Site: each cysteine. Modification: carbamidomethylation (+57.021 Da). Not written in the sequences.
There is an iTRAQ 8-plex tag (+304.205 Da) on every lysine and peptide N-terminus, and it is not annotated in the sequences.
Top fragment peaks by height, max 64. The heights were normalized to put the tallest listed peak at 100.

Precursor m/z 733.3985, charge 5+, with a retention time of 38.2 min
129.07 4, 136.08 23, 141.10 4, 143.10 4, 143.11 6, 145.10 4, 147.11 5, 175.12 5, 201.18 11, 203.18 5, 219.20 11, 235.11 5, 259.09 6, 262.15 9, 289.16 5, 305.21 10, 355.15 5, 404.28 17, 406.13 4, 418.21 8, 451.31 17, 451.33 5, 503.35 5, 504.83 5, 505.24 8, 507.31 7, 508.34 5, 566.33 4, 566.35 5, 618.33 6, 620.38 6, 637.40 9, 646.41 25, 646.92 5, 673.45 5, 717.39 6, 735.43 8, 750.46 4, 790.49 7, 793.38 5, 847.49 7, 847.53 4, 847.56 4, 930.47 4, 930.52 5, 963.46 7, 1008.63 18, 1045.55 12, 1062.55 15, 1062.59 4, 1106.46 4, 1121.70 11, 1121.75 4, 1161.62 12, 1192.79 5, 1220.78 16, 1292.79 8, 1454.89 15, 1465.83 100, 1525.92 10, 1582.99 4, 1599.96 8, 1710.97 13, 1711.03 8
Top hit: KVGDLVAYAGQPMGSYAEEQILPADK [0.90]
Chemical formula: C143[13C]21H264N39[15N]3O49S; Monoisotopic mass: 3661.9794 Da; Explained intensity: 31%; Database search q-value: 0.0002
Peaks accounted for:
129.07 4 [?], 136.08 23 [immonium Y], 141.10 4 [?], 143.10 4 [?], 143.11 6 [?], 145.10 4 [?], 147.11 5 [?], 175.12 5 [?], 201.18 11 [?], 203.18 5 [?], 219.20 11 [?], 235.11 5 [?], 259.09 6 [?], 262.15 9 [?], 289.16 5 [?], 305.21 10 [cleaved tag], 355.15 5 [?], 404.28 17 [?], 406.13 4 [?], 418.21 8 [?], 451.31 17 [y1], 451.33 5 [?], 503.35 5 [?], 504.83 5 [?], 505.24 8 [?], 507.31 7 [?], 508.34 5 [?], 566.33 4 [?], 566.35 5 [y2], 618.33 6 [?], 620.38 6 [?], 637.40 9 [b7-H2O++], 646.41 25 [b7++], 646.92 5 [?], 673.45 5 [?], 717.39 6 [?], 735.43 8 [?], 750.46 4 [?], 790.49 7 [?], 793.38 5 [?], 847.49 7 [b11-NH3++], 847.53 4 [y5], 847.56 4 [?], 930.47 4 [?], 930.52 5 [?], 963.46 7 [?], 1008.63 18 [b4], 1045.55 12 [?], 1062.55 15 [?], 1062.59 4 [?], 1106.46 4 [?], 1121.70 11 [b5], 1121.75 4 [?], 1161.62 12 [?], 1192.79 5 [a6], 1220.78 16 [b6], 1292.79 8 [?], 1454.89 15 [b8], 1465.83 100 [?], 1525.92 10 [b9], 1582.99 4 [?], 1599.96 8 [?], 1710.97 13 [?], 1711.03 8 [b11]
Another precursor seems to contribute: VVAVFIDENR (2+, m/z 733.41): 175.12 -> y1, 289.16 -> y2, 418.21 -> y3, 503.35 -> b2, 673.45 -> b4, 793.38 -> y6, 1062.55 -> y9

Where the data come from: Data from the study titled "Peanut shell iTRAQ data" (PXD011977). The sample was taken from Arachis hypogaea. Conditions of this sample: run type: fraction series; material: shell; extract: high-pH reversed-phase peptide fraction; itraq channels: mixed treatment conditions. For digestion, trypsin was used. The instrument was TripleTOF 5600.